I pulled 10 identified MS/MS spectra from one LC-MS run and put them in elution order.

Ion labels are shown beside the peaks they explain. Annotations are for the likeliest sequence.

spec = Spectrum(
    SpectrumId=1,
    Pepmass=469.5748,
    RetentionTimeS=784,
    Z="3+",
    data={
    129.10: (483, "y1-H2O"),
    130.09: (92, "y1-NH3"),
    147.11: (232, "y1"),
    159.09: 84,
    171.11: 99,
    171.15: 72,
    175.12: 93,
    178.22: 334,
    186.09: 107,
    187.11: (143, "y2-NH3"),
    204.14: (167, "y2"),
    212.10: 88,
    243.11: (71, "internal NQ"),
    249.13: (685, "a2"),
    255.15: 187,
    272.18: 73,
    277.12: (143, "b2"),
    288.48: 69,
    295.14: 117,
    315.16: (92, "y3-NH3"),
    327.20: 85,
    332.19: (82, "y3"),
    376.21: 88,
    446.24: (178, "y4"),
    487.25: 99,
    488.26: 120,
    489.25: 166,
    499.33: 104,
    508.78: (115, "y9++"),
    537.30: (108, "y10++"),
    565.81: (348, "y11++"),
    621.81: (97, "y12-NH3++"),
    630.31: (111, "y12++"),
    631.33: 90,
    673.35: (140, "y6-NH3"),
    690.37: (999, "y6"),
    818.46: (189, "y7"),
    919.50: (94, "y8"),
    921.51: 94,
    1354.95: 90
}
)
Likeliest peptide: FEGGPTKPFNQGK, 99%
Formula: C64H95N17O19
Calculated monoisotopic mass: 1405.6990 Da
Backbone bonds with an ion: 11 of 12
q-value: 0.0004

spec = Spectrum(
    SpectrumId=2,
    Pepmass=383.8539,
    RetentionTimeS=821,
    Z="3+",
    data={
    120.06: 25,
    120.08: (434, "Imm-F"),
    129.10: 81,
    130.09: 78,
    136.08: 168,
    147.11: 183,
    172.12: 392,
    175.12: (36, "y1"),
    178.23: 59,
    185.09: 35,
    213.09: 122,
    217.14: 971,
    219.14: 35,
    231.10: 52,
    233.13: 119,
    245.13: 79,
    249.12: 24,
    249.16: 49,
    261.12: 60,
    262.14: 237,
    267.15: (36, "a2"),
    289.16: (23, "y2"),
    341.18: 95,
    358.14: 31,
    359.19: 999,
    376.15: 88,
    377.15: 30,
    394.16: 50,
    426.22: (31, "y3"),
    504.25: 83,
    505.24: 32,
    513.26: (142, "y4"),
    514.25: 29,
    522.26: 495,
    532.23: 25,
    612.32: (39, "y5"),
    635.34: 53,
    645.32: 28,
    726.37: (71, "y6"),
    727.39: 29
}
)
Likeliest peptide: FFENVSHNR, 90%
Formula: C51H72N16O15
Calculated monoisotopic mass: 1148.5363 Da
Backbone bonds with an ion: 6 of 8
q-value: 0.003

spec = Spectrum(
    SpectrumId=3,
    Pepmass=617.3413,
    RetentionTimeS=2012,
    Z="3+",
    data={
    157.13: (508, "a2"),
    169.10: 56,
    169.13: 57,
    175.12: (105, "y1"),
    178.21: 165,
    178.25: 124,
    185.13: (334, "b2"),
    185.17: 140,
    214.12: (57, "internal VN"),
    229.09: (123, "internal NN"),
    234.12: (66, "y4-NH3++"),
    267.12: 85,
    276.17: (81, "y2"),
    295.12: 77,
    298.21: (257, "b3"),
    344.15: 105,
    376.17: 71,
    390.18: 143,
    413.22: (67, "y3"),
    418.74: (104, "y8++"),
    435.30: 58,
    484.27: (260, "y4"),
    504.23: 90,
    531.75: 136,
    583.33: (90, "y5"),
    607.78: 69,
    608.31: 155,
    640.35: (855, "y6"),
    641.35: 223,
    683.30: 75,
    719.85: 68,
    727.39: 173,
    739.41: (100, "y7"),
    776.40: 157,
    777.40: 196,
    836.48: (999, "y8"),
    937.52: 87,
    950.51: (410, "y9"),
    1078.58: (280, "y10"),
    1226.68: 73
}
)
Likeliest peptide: AIIVNNFQNPVGVAHTR, 99%
Formula: C82H132N26O23
Calculated monoisotopic mass: 1848.9959 Da
Backbone bonds with an ion: 12 of 16
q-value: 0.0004

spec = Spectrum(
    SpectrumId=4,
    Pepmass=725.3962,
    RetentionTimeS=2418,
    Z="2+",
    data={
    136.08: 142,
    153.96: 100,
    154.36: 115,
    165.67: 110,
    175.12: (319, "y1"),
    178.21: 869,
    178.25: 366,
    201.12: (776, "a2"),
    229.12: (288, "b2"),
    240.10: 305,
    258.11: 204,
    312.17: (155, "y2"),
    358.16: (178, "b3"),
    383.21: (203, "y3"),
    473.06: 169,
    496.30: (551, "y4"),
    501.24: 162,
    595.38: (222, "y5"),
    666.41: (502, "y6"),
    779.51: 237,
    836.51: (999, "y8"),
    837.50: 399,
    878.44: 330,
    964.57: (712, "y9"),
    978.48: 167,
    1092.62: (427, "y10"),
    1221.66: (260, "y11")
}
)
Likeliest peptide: DIEQQGLAVLAHR, 99%
Formula: C62H104N20O20
Calculated monoisotopic mass: 1448.7736 Da
Backbone bonds with an ion: 10 of 12
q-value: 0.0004

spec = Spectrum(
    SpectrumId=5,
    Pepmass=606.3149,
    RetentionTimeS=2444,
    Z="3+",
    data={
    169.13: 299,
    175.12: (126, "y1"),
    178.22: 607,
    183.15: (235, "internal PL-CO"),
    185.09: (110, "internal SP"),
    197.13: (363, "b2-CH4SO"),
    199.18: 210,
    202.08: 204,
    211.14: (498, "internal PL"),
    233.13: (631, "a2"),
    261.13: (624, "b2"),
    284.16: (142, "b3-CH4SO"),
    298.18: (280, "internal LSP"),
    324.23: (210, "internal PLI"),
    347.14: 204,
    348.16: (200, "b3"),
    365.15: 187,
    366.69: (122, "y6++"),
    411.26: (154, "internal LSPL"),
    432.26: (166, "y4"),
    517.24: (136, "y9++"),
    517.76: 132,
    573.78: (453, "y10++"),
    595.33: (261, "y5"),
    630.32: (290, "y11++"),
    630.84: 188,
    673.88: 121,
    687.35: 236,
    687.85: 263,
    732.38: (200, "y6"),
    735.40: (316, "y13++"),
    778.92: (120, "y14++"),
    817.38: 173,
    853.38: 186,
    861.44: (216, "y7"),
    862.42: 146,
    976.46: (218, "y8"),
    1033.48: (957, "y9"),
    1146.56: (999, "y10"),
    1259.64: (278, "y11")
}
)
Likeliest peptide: M[Oxidation]LSPLILGDEHYAVSR, 99%
Formula: C80H129N21O25S
Calculated monoisotopic mass: 1815.9189 Da
Backbone bonds with an ion: 11 of 15
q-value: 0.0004

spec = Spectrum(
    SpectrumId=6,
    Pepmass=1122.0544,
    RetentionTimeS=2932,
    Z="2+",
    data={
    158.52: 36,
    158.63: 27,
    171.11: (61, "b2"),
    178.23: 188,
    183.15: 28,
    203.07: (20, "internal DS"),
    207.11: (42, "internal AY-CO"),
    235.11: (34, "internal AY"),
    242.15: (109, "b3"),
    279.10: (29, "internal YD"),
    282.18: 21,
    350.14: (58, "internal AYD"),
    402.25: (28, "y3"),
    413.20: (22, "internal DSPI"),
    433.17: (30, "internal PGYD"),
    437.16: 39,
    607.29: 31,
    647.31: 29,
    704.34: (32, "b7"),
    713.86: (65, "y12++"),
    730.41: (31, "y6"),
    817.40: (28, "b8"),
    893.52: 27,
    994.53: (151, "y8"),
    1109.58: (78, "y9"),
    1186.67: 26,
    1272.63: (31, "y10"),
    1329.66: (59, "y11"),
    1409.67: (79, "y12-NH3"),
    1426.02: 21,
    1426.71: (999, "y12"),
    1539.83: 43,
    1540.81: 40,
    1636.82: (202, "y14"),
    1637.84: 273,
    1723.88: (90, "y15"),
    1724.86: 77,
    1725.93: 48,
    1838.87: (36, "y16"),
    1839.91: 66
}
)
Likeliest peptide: AVAYDSPIPGYDTYNTLNLR, 99%
Formula: C101H151N25O33
Calculated monoisotopic mass: 2242.0906 Da
Backbone bonds with an ion: 13 of 19
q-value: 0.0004

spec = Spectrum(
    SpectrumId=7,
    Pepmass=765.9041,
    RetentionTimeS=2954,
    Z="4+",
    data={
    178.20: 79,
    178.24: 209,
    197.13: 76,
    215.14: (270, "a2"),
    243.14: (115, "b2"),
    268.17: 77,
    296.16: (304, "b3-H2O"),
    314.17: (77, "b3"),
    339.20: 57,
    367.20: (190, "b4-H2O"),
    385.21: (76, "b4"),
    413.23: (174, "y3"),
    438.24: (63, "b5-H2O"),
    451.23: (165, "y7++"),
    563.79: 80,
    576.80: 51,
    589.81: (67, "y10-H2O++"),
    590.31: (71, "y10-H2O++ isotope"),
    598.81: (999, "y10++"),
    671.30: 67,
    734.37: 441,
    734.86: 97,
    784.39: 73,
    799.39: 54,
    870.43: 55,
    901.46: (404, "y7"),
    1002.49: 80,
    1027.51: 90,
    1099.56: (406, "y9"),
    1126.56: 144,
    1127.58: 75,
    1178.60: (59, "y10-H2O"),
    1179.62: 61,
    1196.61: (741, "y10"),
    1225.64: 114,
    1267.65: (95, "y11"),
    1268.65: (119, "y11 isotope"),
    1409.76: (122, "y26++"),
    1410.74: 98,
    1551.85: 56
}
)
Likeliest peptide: ELAAAPDLETDKVEVVLAPPTPYLDHTR, 90%
Formula: C137H218N34O45
Calculated monoisotopic mass: 3059.5815 Da
Backbone bonds with an ion: 8 of 27
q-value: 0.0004

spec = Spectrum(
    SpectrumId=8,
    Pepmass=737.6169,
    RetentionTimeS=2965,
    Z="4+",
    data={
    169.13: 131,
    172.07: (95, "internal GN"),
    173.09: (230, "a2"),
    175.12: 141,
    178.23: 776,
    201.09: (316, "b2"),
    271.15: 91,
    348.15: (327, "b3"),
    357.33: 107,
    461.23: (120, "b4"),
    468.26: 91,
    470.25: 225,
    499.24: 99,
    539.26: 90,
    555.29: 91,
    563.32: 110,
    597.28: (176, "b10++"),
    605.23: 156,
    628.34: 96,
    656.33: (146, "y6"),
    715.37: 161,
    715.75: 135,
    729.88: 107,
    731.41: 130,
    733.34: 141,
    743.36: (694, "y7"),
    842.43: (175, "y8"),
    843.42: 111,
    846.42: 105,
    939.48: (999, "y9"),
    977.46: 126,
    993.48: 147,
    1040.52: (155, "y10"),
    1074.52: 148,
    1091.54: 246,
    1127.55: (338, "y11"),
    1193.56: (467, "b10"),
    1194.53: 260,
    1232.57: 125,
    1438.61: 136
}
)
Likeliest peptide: AEFIKPYNDDPFVGNLSTPVSTSSFSK, 90%
Formula: C134H199N31O44
Calculated monoisotopic mass: 2946.4287 Da
Backbone bonds with an ion: 10 of 26
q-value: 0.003

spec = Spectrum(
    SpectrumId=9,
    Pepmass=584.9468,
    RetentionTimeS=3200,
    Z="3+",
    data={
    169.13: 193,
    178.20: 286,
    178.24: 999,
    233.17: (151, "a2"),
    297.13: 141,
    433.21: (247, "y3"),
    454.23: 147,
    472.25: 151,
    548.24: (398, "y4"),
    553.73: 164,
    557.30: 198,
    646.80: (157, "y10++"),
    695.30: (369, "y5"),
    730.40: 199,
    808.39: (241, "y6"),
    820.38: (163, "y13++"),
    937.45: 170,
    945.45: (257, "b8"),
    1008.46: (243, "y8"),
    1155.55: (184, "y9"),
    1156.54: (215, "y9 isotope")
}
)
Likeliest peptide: LFAEHFAELFDEER, 99%
Formula: C81H113N19O25
Calculated monoisotopic mass: 1751.8155 Da
Backbone bonds with an ion: 8 of 13
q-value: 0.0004

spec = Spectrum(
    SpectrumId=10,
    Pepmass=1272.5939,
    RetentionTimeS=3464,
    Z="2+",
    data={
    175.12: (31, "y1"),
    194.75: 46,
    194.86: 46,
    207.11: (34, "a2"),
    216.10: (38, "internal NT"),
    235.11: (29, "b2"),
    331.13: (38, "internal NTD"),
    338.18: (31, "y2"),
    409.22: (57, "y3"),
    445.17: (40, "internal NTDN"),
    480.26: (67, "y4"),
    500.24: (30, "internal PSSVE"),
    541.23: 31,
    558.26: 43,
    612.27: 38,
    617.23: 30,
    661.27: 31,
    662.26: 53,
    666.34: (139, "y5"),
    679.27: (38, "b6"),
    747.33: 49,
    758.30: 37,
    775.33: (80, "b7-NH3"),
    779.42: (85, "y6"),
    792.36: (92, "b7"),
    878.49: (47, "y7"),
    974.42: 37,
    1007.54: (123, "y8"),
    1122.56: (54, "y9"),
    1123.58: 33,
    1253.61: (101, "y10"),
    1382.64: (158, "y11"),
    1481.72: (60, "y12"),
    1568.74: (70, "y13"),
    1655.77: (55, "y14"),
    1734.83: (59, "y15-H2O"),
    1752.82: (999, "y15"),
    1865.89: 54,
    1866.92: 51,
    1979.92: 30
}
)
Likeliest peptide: AYNTDNLPSSVEMDEVIWAAYR, 99%
Formula: C112H166N28O38S
Calculated monoisotopic mass: 2543.1639 Da
Backbone bonds with an ion: 17 of 21
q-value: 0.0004

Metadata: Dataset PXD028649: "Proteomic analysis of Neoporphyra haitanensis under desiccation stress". organism=Pyropia haitanensis. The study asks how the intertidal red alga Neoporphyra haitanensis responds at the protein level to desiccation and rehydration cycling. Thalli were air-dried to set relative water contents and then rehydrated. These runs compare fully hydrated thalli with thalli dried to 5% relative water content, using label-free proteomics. Recorded for this sample: material: thalli; treatment: hydrated (control). The proteins underwent trypsin digestion. Mass spectrometer Orbitrap Fusion Lumos, fragmentation HCD.